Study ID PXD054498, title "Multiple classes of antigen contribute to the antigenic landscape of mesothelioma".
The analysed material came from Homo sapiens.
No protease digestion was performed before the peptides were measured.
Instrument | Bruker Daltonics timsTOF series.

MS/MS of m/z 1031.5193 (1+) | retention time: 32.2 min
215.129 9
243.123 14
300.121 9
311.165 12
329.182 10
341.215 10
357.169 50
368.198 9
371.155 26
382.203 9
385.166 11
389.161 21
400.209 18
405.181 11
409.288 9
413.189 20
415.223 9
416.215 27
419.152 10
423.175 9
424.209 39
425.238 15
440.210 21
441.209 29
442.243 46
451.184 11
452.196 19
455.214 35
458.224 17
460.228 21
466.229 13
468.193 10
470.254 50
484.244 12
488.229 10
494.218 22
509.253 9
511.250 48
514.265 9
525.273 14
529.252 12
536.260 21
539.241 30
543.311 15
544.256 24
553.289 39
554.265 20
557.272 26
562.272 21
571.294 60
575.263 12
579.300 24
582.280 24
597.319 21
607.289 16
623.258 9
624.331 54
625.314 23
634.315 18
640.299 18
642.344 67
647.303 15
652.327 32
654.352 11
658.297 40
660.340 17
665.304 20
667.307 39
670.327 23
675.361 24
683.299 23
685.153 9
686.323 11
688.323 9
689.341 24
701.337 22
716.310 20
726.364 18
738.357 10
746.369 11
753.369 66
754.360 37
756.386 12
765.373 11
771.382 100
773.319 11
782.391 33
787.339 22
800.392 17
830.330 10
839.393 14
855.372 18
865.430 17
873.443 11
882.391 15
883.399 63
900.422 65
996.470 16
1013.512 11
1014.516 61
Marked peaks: y5 562.272, y6 +L 675.361, b2 +LE 243.123, b3 +N 357.169, b4 +L 470.254, b5 +T 571.294, b6 +A 642.344, b7 +E 771.382, b8 +E 900.422, y5-H2O 544.256, b5-H2O 553.289, b5-NH3 554.265, b6-H2O 624.331, b6-NH3 625.314, b7-H2O 753.369, b7-NH3 754.360, b8-H2O 882.391, b8-NH3 883.399, a2 215.129, a3 329.182, a5 543.311, parent-H2O 1013.512, parent-NH3 1014.516, NLTA internal 400.209, ENLT internal 458.224
Hits: {"LENLTAEEL": "probable"}
Formula: C44H74N10O18
Mass error: -6.0 ppm
Protein's organism: Homo sapiens
Neutral mass: 1030.512 Da